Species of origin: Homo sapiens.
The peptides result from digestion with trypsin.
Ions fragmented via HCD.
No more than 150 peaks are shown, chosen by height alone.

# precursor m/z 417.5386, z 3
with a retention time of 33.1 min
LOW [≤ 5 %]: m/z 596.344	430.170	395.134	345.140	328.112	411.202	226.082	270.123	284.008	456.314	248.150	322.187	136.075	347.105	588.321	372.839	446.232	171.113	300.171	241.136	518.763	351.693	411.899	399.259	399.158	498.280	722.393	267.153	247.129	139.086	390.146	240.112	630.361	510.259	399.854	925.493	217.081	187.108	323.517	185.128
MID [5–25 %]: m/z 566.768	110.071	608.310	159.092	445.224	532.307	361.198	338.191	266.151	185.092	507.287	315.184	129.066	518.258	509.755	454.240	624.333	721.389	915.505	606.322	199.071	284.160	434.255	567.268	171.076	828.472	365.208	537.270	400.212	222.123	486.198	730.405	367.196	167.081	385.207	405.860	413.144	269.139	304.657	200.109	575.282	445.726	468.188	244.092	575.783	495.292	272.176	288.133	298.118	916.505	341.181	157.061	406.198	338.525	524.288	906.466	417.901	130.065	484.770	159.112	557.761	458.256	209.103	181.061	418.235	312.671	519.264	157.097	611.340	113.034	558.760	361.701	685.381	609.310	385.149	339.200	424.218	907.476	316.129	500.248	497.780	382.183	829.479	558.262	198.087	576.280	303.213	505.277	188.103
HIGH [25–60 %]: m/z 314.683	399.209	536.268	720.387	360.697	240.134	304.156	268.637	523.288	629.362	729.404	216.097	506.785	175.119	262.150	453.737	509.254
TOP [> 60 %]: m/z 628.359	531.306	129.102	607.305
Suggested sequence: TNEWLAHHSR
Conf.: 99%
Other contenders: none close
Precursor mass error: -1.0 ppm
Species: Homo sapiens
Neutral mass: 1249.594 Da
Annotated peaks:
immonium H 110.071
immonium W 159.092
y1 175.119
a2 188.103
b2-H2O 198.087
b2-NH3 199.071
y3²⁺ 200.109
b2 216.097
y2 262.150
y4²⁺ 268.637
y4²⁺ isotope 269.139
y5²⁺ 304.156
y5²⁺ isotope 304.657
internal LAH 322.187
b3-NH3 328.112
b3 345.140
y6-H2O²⁺ 351.693
y6²⁺ 360.697
y6²⁺ isotope 361.198
y6²⁺ 2nd isotope 361.701
y3-NH3 382.183
y3 399.209
y3 isotope 400.212
internal NEW 430.170
y7-NH3²⁺ 445.224
y7-NH3²⁺ isotope 445.726
y7-NH3²⁺ 2nd isotope 446.232
y7²⁺ 453.737
y7²⁺ isotope 454.240
internal EWLA 500.248
y8-H2O²⁺ 509.254
y8-H2O²⁺ isotope 509.755
y8-H2O²⁺ 2nd isotope 510.259
y8²⁺ 518.258
y8²⁺ isotope 518.763
y4 536.268
y4 isotope 537.270
y9-NH3²⁺ 566.768
y9-NH3²⁺ isotope 567.268
y9²⁺ 575.282
y9²⁺ isotope 575.783
y9²⁺ 2nd isotope 576.280
y5 607.305
y5 isotope 608.310
y5 2nd isotope 609.310
y6 720.387
y6 isotope 721.389
y6 2nd isotope 722.393
y7 906.466
y7 isotope 907.476